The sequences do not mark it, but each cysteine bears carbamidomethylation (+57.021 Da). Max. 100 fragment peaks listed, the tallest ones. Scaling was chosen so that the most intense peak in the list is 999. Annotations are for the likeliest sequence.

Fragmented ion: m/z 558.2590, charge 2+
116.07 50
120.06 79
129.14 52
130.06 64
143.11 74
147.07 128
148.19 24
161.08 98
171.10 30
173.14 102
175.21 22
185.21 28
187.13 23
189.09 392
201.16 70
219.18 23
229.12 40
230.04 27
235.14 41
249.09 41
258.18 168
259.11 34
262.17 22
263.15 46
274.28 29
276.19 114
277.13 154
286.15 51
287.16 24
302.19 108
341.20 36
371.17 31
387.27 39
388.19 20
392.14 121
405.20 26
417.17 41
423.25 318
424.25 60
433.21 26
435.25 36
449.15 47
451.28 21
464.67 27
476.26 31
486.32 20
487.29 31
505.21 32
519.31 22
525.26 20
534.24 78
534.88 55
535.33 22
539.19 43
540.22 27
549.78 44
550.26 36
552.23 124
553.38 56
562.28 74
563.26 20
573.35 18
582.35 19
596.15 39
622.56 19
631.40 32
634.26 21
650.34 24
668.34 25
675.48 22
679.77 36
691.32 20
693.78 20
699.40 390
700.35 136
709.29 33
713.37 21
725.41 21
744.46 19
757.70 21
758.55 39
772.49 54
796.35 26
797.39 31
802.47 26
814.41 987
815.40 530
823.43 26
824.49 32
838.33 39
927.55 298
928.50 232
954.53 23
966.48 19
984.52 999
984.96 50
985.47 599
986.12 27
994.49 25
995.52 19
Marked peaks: 120.06 [imm. F], 129.14 [y1-H2O], 147.07 [y1], 161.08 [a2], 171.10 [b2-H2O], 189.09 [b2], 258.18 [y2-H2O], 274.28 [a3], 276.19 [y2], 277.13 [y4 2+], 302.19 [b3], 405.20 [y3-H2O], 417.17 [b4], 423.25 [y3], 424.25 [y3 M+1], 534.24 [y4-H2O], 552.23 [y4], 553.38 [y4 M+1], 699.40 [y5], 700.35 [y5 M+1], 796.35 [y6-H2O], 797.39 [y6-NH3], 814.41 [y6], 815.40 [y6 M+1], 927.55 [y7], 966.48 [y8-H2O], 984.52 [y8]
Putative peptide: MGIDFEFEK (prob. 0.99)
Modified residues: none
Chemical formula: C51H74N10O16S
Calculated monoisotopic mass: 1114.5005 Da
Explained intensity: 62%
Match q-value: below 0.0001
Protein: Geranylgeranyl reductase (Nmar_1514, A9A4V6)
Observed mass: 1114.503 Da

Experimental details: Sample organism: Nitrosopumilus maritimus SCM1. Cleaved with trypsin. The experiment used Orbitrap Fusion as its mass spectrometer. Fragment masses are of low resolution, good to about 0.5 m/z.